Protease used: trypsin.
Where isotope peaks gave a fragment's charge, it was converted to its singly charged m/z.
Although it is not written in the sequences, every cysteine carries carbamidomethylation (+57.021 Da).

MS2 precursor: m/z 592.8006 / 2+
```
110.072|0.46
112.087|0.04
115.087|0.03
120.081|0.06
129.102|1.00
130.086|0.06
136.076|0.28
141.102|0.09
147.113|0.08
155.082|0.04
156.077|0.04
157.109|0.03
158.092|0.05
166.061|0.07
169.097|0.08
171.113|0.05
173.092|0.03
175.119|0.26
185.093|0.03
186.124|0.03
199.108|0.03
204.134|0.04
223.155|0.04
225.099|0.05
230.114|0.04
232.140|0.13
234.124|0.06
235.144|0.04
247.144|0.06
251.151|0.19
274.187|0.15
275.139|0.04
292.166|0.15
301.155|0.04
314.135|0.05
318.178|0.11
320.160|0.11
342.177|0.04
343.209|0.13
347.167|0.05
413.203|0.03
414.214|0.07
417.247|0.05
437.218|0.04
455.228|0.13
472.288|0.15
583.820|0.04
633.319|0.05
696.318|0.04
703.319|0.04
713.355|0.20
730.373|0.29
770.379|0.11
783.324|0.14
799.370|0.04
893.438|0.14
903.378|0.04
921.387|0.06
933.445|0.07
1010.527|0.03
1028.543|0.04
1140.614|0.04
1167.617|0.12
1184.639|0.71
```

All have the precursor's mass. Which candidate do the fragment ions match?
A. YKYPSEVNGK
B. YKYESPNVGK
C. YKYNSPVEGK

Answer: A
Compare the matched b and y ions: 10 for A, 7 for B and 6 for C.

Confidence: 0.99
Explained peaks: y1-H2O (129.102), y1-NH3 (130.086), imm(Y) (136.076), y1 (147.113), y2-H2O (186.124), y2 (204.134), b2-NH3 (275.139), b2 (292.166), int. PSE (314.135), y3 (318.178), b5++ (320.160), int. PSEV (413.203), y4 (417.247), b3-H2O (437.218), b3 (455.228), y6 (633.319), y7 (730.373), y8 (893.438)